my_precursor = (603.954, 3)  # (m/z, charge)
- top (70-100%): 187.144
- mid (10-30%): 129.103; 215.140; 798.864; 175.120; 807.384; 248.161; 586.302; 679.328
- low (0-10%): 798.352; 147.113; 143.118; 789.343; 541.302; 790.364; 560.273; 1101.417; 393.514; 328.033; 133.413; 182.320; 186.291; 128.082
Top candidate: TLTENDNSKQTSQDTK (prob. 90%)
Cleavages seen: 5 of 15
From protein: Ras-like protein 2 (RAS2, P01120)
Residues whose order the peaks leave open: T1-L2, T3-K9, T11-D14
Peak labels: 129.103 y1-H2O, 147.113 y1, 187.144 a2, 215.140 b2, 248.161 y2, 560.273 y5-H2O, 679.328 y6, 790.364 y7-NH3, 798.352 y14^2, 807.384 y7

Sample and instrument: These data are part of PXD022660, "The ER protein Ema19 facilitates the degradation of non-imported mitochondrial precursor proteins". Organisms in this study: Chlamydomonas reinhardtii and Saccharomyces cerevisiae. Sample conditions: material: cell lysate; medium: full medium with 2% glucose; extract: GFP-Trap co-immunoprecipitation, on-bead tryptic digest. Proteins were digested with trypsin. Acquisition instrument: Q Exactive HF. Peaks come from MaxQuant's processed lists, in which most multiply charged fragments are given as 1+.